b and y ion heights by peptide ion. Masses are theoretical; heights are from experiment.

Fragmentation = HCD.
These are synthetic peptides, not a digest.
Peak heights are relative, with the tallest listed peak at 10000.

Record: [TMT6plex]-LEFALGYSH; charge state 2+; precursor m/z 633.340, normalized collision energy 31
156.077,10000 y1
243.109,5698 y2
343.254,700 b1
406.172,600 y3
463.194,1700 y4
472.297,900 b2
576.278,400 y5
619.365,1100 b3
647.315,200 y6
690.402,3301 b4
794.383,300 y7
803.486,2700 b5
860.508,4800 b6
1023.571,3101 b7
1110.603,3101 b8

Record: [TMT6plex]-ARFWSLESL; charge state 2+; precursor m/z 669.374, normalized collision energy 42
132.102,8999 y1
219.134,9902 y2
301.207,1801 b1
348.177,400 y3
395.732,2000 b4 2+
439.248,10000 b5 2+
457.308,2600 b2
495.790,4500 b6 2+
560.311,8999 b7 2+
603.827,2100 b8 2+
790.456,900 b4
877.488,2800 b5
990.572,1200 b6
1037.542,200 y8
1119.615,1200 b7
1206.647,200 b8

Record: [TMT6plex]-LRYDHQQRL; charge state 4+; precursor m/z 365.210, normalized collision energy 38
132.102,200 y1
250.181,1801 b2 2+
288.203,800 y2
305.506,200 b5 3+
331.713,400 b3 2+
341.193,200 y5 2+
343.254,800 b1
348.193,300 b6 3+
389.226,10000 b4 2+
416.262,1400 y3
457.756,500 b5 2+
499.355,100 b2
544.320,1500 y4
777.446,200 b4

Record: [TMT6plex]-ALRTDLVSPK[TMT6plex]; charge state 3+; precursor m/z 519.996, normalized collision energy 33
237.168,1000 y2 2+
280.684,400 y3 2+
285.700,400 b3 2+
301.207,100 b1
336.224,100 b4 2+
376.276,700 y1
393.737,10000 b5 2+
414.291,100 b2
450.279,1000 b6 2+
473.328,2300 y2
499.813,800 b7 2+
543.329,900 b8 2+
560.361,1500 y3
659.429,400 y4
772.513,1000 y5
1085.652,100 b8

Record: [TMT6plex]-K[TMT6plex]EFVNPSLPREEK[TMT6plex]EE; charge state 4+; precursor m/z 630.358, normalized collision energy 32
148.060,600 y1
294.218,1600 b1 2+
358.739,6099 b2 2+
432.273,3999 b3 2+
481.594,400 y10 3+
481.807,4500 b4 2+
538.829,10000 b5 2+
542.996,1500 b10 3+
573.304,1000 y7 2+
586.010,600 b11 3+
587.428,500 b1
629.024,1300 b12 3+
629.846,1100 y8 2+
634.361,1600 y3
673.362,1200 y9 2+
687.413,1700 b8 2+
721.888,5298 y10 2+
735.940,300 b9 2+
763.404,1100 y4
778.910,3401 y11 2+
828.444,1500 y12 2+
892.446,800 y5
901.978,1500 y13 2+
966.499,900 y14 2+
1076.651,400 b5

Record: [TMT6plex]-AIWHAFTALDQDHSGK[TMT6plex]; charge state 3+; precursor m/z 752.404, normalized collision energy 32
301.207,2900 b1
329.198,3999 y4 2+
369.218,5000 b4 2+
376.276,6699 y1
386.711,1100 y5 2+
404.737,6201 b5 2+
414.291,3899 b2
433.297,6001 y2
450.740,1700 y6 2+
478.271,3701 b6 2+
508.254,3101 y7 2+
520.329,10000 y3
528.795,3999 b7 2+
564.314,4099 b8 2+
564.796,3101 y8 2+
600.371,2600 b3
620.856,1801 b9 2+
650.838,1700 y10 2+
657.388,6299 y4
678.369,4700 b10 2+
724.373,3301 y11 2+
737.430,5098 b4
742.398,1801 b11 2+
759.891,2100 y12 2+
772.415,3701 y5
799.912,5200 b12 2+
808.467,3201 b5
828.421,3201 y13 2+
868.441,2700 b13 2+
900.474,2500 y6
911.957,1600 b14 2+
921.460,1600 y14 2+
955.535,2300 b6
978.002,900 y15 2+
1015.501,4600 y7
1056.583,1300 b7
1127.620,1600 b8
1128.585,2700 y8
1199.622,2000 y9
1240.704,1100 b9
1300.669,1400 y10
1355.731,1700 b10
1447.738,800 y11
1518.775,700 y12
1598.816,1700 b12

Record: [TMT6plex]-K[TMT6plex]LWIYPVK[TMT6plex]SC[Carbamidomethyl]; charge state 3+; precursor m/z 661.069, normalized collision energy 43
179.048,500 y1
266.081,400 y2
294.218,3201 b1 2+
350.760,6099 b2 2+
410.233,500 y5 2+
443.799,10000 b3 2+
500.341,3101 b4 2+
581.873,1500 b5 2+
587.428,1899 b1
623.338,2200 y3
630.399,100 b6 2+
700.512,1200 b2
722.407,800 y4
819.460,3601 y5
886.591,1300 b3
982.523,1100 y6
999.676,600 b4
1095.607,200 y7
1162.739,300 b5

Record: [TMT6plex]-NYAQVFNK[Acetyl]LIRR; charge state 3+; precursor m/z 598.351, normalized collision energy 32
175.119,9800 y1
222.656,400 y3 2+
279.198,700 y4 2+
331.220,400 y2
344.213,1801 b1
364.250,900 y5 2+
421.272,1300 y6 2+
444.304,800 y3
494.806,1200 y7 2+
507.276,3601 b2
544.340,800 y8 2+
557.388,800 y4
578.314,6201 b3
608.370,900 y9 2+
618.832,5698 b8 2+
643.888,1700 y10 2+
706.372,9800 b4
725.420,1899 y11 2+
727.494,400 y5
805.441,5898 b5
809.967,10000 b11 2+
952.509,1200 b6
988.605,700 y7
1066.552,900 b7

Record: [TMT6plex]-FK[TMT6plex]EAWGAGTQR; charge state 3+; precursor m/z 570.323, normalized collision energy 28
175.119,10000 y1
432.273,10000 b3 2+
467.792,6665 b4 2+
560.831,10000 b5 2+
589.305,6665 y6
624.861,3333 b7 2+
653.371,3333 b8 2+
703.895,3333 b9 2+
767.925,6665 b10 2+
775.385,3333 y7
846.422,3333 y8

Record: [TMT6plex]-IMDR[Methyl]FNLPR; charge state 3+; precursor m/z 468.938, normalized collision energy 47
175.119,10000 y1
272.172,7402 y2
343.254,8198 b1
380.223,2600 b4 2+
385.256,1801 y3
408.746,1400 y6 2+
453.757,700 b5 2+
474.295,3501 b2
499.299,4800 y4
510.779,2400 b6 2+
589.322,6201 b3
646.367,5000 y5

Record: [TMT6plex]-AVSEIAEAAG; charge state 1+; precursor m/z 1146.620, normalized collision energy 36
301.207,4900 b1
400.276,3701 b2
487.308,2900 b3
616.350,10000 b4
729.434,3701 b5
800.472,3000 b6
929.514,2400 b7
1000.551,700 b8
1071.588,200 b9

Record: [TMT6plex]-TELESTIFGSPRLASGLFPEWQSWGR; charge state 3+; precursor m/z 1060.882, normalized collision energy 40
175.119,5098 y1
232.140,2100 y2
331.218,4399 b1
418.220,2200 y3
460.260,10000 b2
505.252,2800 y4
523.246,400 y8 2+
573.345,4900 b3
633.310,1700 y5
702.387,7002 b4
774.417,1300 b12 2+
789.419,4099 b5
819.390,7998 y6
830.959,200 b13 2+
866.478,200 b14 2+
890.467,7202 b6
895.460,200 y15 2+
909.994,400 b15 2+
938.504,2600 b16 2+
943.987,1801 y16 2+
948.432,1000 y7
987.503,900 y17 2+
995.046,3899 b17 2+
1003.551,4600 b7
1016.013,600 y18 2+
1045.485,8198 y8
1068.581,3999 b18 2+
1089.548,1100 y19 2+
1117.107,200 b19 2+
1146.090,1000 y20 2+
1150.619,2300 b8
1181.628,2400 b20 2+
1192.553,3101 y9
1196.614,500 y21 2+
1207.641,1700 b9
1240.130,2100 y22 2+
1274.668,300 b21 2+
1294.673,2100 b10
1304.651,1100 y23 2+
1305.637,1600 y10
1338.697,300 b22 2+
1361.193,900 y24 2+
1362.659,2300 y11
1449.691,2500 y12
1503.764,1600 b25 2+
1520.728,2600 y13
1633.812,1600 y14